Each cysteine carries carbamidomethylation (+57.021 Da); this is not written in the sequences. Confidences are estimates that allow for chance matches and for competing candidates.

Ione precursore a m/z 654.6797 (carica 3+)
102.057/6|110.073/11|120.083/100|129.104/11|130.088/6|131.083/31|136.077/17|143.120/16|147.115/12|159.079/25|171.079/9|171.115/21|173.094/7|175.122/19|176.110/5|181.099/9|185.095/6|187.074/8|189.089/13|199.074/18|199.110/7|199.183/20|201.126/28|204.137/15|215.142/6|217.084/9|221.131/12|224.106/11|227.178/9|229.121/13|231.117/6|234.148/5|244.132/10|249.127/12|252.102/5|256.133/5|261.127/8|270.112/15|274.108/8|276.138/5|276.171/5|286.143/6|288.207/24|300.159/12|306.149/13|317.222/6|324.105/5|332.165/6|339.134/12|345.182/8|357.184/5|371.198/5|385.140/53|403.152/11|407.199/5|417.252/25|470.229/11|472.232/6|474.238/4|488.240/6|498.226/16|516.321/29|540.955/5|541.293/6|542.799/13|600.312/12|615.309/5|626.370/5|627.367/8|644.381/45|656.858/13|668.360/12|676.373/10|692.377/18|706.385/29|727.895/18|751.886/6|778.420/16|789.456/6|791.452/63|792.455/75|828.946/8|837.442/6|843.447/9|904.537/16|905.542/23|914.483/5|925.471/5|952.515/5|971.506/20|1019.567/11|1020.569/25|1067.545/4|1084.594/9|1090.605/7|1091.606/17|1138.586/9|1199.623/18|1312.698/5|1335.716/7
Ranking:
1. SAFTTAAIDLGAHPEYLGK - 99%
Modifications: none
Molecular formula: C89H136N22O28
Monoisotopic mass: 1960.9894 Da
Precursor error: +14.2 ppm
Share of listed intensity explained: 35%
Backbone bonds with an ion: 15 of 18
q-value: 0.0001
From protein: Ornithine carbamoyltransferase (argF, A0AAW9K323)
Taxon: Carnobacterium maltaromaticum
Precursor neutral mass: 1961.017 Da
Labelled peaks: {"147.115": "y1", "204.137": "y2", "317.222": "y3", "706.385": "y6", "843.447": "y7", "914.483": "y8", "971.506": "y9", "1084.594": "y10", "542.799": "y10 2+", "1199.623": "y11", "600.312": "y11 2+", "1312.698": "y12", "656.858": "y12 2+", "692.377": "y13 2+", "727.895": "y14 2+", "778.420": "y15 2+", "828.946": "y16 2+", "159.079": "b2", "306.149": "b3", "407.199": "b4", "129.104": "y1-H2O", "130.088": "y1-NH3", "345.182": "y6-NH3 2+", "131.083": "a2", "244.132": "int. TAA", "286.143": "int. DLG", "300.159": "int. AID", "357.184": "int. DLGA", "371.198": "int. AAID", "102.057": "immonium E", "110.073": "immonium H", "120.083": "immonium F", "136.077": "immonium Y"}
Looks chimeric with: ESADLFQVEIR, 2+, precursor 653.84. Ions: y1 175.122, b2 217.084, y2 288.207, b4 403.152, y3 417.252, y4 516.321, y5 644.381, y6 791.452, y7 904.537, y8 1019.567, y9 1090.605

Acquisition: Sample conditions: material: bacterial cells; medium: meat simulation medium; time: exponential growth phase. The digestion used trypsin. The measurements used Q Exactive HF-X as the mass spectrometer and HCD for fragmentation.